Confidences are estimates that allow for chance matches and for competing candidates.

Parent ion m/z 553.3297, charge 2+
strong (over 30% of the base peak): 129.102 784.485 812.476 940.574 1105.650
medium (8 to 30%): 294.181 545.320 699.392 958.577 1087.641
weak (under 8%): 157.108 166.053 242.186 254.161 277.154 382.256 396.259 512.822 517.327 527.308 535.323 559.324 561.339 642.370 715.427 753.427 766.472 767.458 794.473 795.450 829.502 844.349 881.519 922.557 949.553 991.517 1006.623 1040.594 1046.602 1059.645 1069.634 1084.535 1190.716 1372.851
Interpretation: RPKYPGIKF
Confidence: confident
Mods: none; Error: +0.4 ppm; Bond coverage: 8 of 8; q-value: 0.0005; Organism: Homo sapiens; Observed mass: 1104.645 Da; Residues whose order the peaks leave open: none
Assigned peaks: 1105.650 -> p | 812.476 -> b7 | 784.485 -> a7 | 940.574 -> b8 | 294.181 -> y2 | 699.392 -> b6 | 545.320 -> b4 | 561.339 -> y5 | 795.450 -> b7-NH3 | 922.557 -> b8-H2O | 277.154 -> y2-NH3 | 396.259 -> int. PGIK | 517.327 -> a4 | 949.553 -> y8 | 254.161 -> b2 | 382.256 -> b3 | 794.473 -> b7-H2O | 527.308 -> b4-H2O | 642.370 -> b5

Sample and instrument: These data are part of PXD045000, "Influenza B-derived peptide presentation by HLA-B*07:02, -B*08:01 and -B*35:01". Species of origin: Homo sapiens. Conditions of this sample: strain: C1R.B*07:02; material: B-lymphoblastoid cells; genotype: transfected with HLA-B*07:02; treatment: uninfected; extract: HLA class I peptides immunopurified with W6/32 antibody; fraction: pool 7. Enzyme field: none; sample not digested. Spectra from Q Exactive.